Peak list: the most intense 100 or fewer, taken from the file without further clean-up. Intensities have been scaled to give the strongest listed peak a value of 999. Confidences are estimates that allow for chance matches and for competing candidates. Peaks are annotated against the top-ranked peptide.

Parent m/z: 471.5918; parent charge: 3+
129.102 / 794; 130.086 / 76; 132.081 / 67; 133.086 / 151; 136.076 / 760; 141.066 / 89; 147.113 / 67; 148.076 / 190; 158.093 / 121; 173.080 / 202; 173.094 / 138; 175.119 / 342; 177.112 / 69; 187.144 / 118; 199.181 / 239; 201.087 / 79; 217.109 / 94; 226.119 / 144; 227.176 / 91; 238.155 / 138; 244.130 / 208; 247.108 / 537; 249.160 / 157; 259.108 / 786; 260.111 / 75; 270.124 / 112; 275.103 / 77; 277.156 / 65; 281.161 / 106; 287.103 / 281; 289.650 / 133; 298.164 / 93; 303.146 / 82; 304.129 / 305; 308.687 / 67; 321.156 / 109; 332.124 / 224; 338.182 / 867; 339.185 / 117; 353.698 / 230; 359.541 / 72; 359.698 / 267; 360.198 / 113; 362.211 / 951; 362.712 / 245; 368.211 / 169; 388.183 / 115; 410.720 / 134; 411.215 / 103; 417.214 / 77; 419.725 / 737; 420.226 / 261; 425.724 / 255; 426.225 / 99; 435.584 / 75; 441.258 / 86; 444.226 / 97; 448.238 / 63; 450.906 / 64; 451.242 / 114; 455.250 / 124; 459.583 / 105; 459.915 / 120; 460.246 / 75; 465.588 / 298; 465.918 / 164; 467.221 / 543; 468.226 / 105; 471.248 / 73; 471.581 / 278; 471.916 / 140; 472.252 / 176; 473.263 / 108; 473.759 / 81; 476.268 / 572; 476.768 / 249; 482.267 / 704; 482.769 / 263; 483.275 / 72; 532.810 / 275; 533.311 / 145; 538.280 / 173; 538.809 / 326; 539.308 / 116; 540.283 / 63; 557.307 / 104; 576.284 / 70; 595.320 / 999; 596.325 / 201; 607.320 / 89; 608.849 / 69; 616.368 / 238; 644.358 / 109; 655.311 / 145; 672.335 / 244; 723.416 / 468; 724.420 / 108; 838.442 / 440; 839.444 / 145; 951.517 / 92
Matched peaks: none
Candidate: none found
Observed mass: 1411.754 Da

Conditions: Origin (species): Homo sapiens. Recorded for this sample: material: lens fiber cells; extract: urea-insoluble fraction; lens region: inner nucleus. Proteins were proteolysed with trypsin. Tandem mass spectra were obtained on Q Exactive by means of HCD fragmentation.